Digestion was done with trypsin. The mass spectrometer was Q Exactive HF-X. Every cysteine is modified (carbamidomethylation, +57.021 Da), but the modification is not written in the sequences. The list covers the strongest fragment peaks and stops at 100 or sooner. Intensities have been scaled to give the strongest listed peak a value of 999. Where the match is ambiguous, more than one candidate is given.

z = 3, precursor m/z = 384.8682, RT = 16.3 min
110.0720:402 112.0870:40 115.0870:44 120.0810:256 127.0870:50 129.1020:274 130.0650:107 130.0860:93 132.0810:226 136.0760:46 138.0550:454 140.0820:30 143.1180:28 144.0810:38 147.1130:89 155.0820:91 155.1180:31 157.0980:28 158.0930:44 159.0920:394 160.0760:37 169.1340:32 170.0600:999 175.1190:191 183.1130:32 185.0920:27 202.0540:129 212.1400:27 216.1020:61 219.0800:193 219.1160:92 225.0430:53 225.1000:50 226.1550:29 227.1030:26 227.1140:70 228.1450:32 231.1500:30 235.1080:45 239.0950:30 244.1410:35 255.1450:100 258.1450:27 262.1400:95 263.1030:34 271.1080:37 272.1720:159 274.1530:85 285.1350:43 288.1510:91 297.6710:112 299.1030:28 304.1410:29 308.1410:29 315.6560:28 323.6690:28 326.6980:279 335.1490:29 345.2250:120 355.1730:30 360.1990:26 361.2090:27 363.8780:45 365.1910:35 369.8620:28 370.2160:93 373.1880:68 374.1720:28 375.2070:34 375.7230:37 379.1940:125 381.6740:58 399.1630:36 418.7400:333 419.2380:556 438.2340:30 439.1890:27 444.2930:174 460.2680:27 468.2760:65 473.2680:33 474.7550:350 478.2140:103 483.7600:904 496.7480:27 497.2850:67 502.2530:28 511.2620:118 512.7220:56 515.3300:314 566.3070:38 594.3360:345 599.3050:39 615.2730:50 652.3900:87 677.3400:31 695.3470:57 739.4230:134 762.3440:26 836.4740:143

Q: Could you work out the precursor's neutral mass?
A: Neutral mass: 1151.583 Da; formula: (m/z − 1.00728) × 3.

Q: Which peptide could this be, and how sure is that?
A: WESRPPQPR (99%)

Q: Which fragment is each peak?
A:
Imm-R-17	112.09
y(1)-17	158.09
Imm-W	159.09
y(1)	175.12
y(2)-17	255.15
y(2)	272.17
y(5)^2+	297.67
y(6)^2+	375.72
prec-17^3+	379.19
y(7)^2+	419.24
y(8)-18^2+	474.76
y(8)^2+	483.76
y(4)	497.29
y(5)	594.34

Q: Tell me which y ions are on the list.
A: y1, y2, y4, y5, y6, y7 and y8.